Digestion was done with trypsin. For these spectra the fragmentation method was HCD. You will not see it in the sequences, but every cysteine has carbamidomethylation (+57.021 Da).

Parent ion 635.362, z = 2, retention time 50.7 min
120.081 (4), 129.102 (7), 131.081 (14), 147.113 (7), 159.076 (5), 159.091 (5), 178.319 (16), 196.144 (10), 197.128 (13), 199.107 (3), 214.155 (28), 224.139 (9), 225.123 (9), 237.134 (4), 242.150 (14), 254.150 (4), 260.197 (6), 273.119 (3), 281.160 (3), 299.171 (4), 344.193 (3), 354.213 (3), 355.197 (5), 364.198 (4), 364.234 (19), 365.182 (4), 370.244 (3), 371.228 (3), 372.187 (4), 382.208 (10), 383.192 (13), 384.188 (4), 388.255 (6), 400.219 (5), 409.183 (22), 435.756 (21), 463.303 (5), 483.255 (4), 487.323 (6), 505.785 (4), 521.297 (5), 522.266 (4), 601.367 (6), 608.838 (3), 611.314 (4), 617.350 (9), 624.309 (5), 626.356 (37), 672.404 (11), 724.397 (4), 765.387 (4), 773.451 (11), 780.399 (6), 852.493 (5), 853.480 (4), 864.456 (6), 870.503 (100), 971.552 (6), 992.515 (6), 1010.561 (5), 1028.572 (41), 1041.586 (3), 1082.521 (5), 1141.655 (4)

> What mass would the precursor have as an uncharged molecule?
By the relation M = (m/z − 1.00728) × 2, M is 1268.709 Da.

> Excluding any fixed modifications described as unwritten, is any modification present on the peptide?
No reportable modification.

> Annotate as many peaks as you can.
y1 147.113, y2 260.197, y3 388.255, y4 487.323, y5 601.367, y6 672.404, y7 773.451, y8 870.503, y8 2+ 435.756, y9 971.552, y10 1028.572, y11 1141.655, b2 242.150, b3 299.171, b4 400.219, y1-H2O 129.102, y3-H2O 370.244, y3-NH3 371.228, y8-H2O 852.493, y8-NH3 853.480, y10-H2O 1010.561, y10-H2O 2+ 505.785, b2-H2O 224.139, b2-NH3 225.123, b3-H2O 281.160, b4-H2O 382.208, b4-NH3 383.192, b8-H2O 765.387, b9-H2O 864.456, b10-H2O 992.515, a2 214.155, precursor-H2O 2+ 626.356, int GT-CO 131.081, int GT 159.076, int TP 199.107, int PTAN 384.188, int PTANV 483.255, int PTANVQ 611.314

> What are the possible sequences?
QLGTPTANVQLK
Probability: 0.99